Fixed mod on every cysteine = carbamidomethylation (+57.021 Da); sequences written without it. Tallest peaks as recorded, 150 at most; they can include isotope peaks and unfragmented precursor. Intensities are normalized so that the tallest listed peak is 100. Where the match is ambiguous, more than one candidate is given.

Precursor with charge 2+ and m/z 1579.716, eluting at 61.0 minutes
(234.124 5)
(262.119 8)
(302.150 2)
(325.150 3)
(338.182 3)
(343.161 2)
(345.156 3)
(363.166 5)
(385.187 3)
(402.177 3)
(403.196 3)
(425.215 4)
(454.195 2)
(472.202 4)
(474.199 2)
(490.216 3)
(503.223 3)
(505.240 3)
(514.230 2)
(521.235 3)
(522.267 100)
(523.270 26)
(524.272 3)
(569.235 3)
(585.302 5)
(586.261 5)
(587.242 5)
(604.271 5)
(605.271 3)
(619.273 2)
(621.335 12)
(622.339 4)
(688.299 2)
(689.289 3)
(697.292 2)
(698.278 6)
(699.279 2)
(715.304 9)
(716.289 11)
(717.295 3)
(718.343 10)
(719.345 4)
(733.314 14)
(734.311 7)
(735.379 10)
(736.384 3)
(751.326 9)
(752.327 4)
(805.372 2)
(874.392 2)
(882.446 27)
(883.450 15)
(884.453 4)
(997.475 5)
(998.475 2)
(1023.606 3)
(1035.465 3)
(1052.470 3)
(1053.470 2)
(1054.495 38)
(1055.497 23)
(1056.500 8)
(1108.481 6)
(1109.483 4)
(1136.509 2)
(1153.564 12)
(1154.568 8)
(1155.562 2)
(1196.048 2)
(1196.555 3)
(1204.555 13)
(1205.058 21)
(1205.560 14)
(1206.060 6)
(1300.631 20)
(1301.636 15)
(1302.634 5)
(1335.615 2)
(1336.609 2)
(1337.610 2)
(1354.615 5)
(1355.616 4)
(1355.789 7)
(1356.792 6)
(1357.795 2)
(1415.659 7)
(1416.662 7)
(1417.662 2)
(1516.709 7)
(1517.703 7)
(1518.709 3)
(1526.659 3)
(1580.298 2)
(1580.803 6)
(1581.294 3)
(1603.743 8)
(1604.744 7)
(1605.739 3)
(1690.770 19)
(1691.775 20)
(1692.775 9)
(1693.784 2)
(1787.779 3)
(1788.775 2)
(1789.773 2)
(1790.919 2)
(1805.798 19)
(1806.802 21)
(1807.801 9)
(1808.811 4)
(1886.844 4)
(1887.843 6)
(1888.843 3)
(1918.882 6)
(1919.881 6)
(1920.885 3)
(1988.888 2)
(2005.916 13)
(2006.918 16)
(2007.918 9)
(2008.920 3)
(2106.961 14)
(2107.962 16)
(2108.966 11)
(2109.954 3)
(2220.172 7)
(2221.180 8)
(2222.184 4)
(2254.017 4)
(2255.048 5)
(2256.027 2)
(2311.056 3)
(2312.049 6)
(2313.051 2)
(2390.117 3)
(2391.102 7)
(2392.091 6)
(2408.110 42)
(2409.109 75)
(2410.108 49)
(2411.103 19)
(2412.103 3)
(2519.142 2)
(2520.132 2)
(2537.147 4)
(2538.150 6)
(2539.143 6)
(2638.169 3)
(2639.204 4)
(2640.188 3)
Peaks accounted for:
- 338.182: y2
- 425.215: y3
- 522.267: y4
- 621.335: y5
- 735.379: y6
- 882.446: y7
- 997.475: y8
- 1054.495: y9
- 1153.564: y10
- 1300.631: y11
- 1415.659: y12
- 1516.709: y13
- 1603.743: y14
- 1690.770: y15
- 1805.798: y16
- 1918.882: y17
- 2005.916: y18
- 2106.961: y19
- 2254.017: y20
- 2311.056: y21
- 2408.110: y22
- 1204.555: y22^2+
- 2537.147: y23
- 262.119: b2
- 363.166: b3
- 521.235: b5
- 751.326: b7
- 1052.470: b10
- 505.240: y4-NH3
- 1787.779: y16-H2O
- 1988.888: y18-NH3
- 2519.142: y23-H2O
- 345.156: b3-H2O
- 402.177: b4-H2O
- 503.223: b5-H2O
- 604.271: b6-H2O
- 733.314: b7-H2O
- 1335.615: b13-H2O
- 1336.609: b13-NH3
- 234.124: a2
- 302.150: int(PGF)
- 403.196: int(PGFT)
- 523.270: y4 13C
- 524.272: y4 13C2
- 605.271: b6-H2O 13C
- 622.339: y5 13C
- 736.384: y6 13C
- 752.327: b7 13C
- 883.450: y7 13C
- 884.453: y7 13C2
- 998.475: y8 13C
- 1053.470: b10 13C
- 1055.497: y9 13C
- 1056.500: y9 13C2
- 1154.568: y10 13C
- 1155.562: y10 13C2
- 1205.058: y22^2+ 13C
- 1205.560: y22^2+ 13C2
- 1206.060: y22^2+ 13C3
- 1301.636: y11 13C
- 1302.634: y11 13C2
- 1337.610: b13-NH3 13C
- 1416.662: y12 13C
- 1417.662: y12 13C2
- 1517.703: y13 13C
- 1518.709: y13 13C2
- 1604.744: y14 13C
- 1605.739: y14 13C2
- 1691.775: y15 13C
- 1692.775: y15 13C2
- 1693.784: y15 13C3
- 1788.775: y16-H2O 13C
- 1789.773: y16-H2O 13C2
- 1806.802: y16 13C
- 1807.801: y16 13C2
- 1808.811: y16 13C3
- 1919.881: y17 13C
- 1920.885: y17 13C2
- 2006.918: y18 13C
- 2007.918: y18 13C2
- 2008.920: y18 13C3
- 2107.962: y19 13C
- 2108.966: y19 13C2
- 2109.954: y19 13C3
- 2312.049: y21 13C
- 2313.051: y21 13C2
- 2409.109: y22 13C
- 2410.108: y22 13C2
- 2411.103: y22 13C3
- 2520.132: y23-H2O 13C
- 2538.150: y23 13C
- 2539.143: y23 13C2
Interpretation: NFTGTTEPGFTSIN(+0.98)SSTDFVGDFNVPSYR, confident
Molecular formula: C140H200N34O50
Theoretical neutral mass: 3157.4153 Da
Intensity explained: 80%
Backbone bonds with an ion: 25 of 28
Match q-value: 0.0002
Species: Synechocystis sp.
Measured neutral mass: 3157.417 Da
Residues whose order the peaks leave open: N1-F2, G4-T5, Y28-R29

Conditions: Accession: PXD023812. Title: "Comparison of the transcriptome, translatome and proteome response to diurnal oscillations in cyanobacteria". The sample material stems from Synechocystis sp. PCC 6803 substr. GT-I. Sample conditions: strain: PCC 6803 substrain GT-I; material: cells; medium: BG-11; setting: turbidostat photobioreactor, artificial day-night light regime, 7% CO2. The enzyme used for digestion was trypsin. Mass spectrometer Q Exactive HF, fragmentation HCD.